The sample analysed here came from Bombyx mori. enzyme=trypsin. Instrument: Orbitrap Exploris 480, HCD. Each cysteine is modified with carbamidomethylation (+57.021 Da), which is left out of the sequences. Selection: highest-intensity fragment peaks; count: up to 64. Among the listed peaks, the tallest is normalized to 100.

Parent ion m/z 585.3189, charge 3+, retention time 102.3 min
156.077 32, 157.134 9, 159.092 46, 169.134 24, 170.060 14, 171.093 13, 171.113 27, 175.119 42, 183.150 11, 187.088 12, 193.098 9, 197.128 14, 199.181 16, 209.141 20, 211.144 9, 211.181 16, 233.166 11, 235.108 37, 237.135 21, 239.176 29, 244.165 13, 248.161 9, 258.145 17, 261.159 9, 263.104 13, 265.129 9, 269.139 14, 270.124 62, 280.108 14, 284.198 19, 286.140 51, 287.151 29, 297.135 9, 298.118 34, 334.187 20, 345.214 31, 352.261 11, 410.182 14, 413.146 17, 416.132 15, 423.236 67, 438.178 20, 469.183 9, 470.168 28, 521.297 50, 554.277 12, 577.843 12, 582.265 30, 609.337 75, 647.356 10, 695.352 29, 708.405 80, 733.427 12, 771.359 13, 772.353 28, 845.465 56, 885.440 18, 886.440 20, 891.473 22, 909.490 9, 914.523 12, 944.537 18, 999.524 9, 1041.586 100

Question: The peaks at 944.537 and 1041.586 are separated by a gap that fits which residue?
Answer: Taking the difference yields 97.049, in agreement with proline (P), residue mass 97.053.

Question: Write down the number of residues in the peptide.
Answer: Residues: 15.

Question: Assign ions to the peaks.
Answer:
m/z 175.12: y1 +R
m/z 609.34: y5
m/z 708.41: y6 +V
m/z 845.47: y7 +H
m/z 423.24: y7++
m/z 944.54: y8 +V
m/z 1041.59: y9 +P
m/z 521.30: y9++
m/z 577.84: y10++ +I
m/z 909.49: b8
m/z 297.14: b2-H2O
m/z 298.12: b2-NH3
m/z 413.15: b3-NH3
m/z 469.18: b4-H2O
m/z 470.17: b4-NH3
m/z 582.27: b5-H2O
m/z 695.35: b6-H2O
m/z 891.47: b8-H2O
m/z 287.15: a2
m/z 169.13: PV-CO internal
m/z 171.11: GL internal
m/z 183.15: IP-CO internal
m/z 197.13: PV internal
m/z 209.14: VH-CO internal
m/z 211.14: IP internal
m/z 237.14: VH internal
m/z 284.20: GLI internal
m/z 286.14: DGL internal
m/z 334.19: PVH internal
m/z 159.09: immonium W

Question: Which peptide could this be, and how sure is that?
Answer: QWDGLIPVHVSYLAR, 99%

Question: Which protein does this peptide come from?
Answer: Peptidoglycan recognition protein (Q9XTN0), residues 32 to 46.

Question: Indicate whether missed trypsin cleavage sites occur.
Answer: None.

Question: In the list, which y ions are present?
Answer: y1, y5, y6, y7, y8, y9 and y10.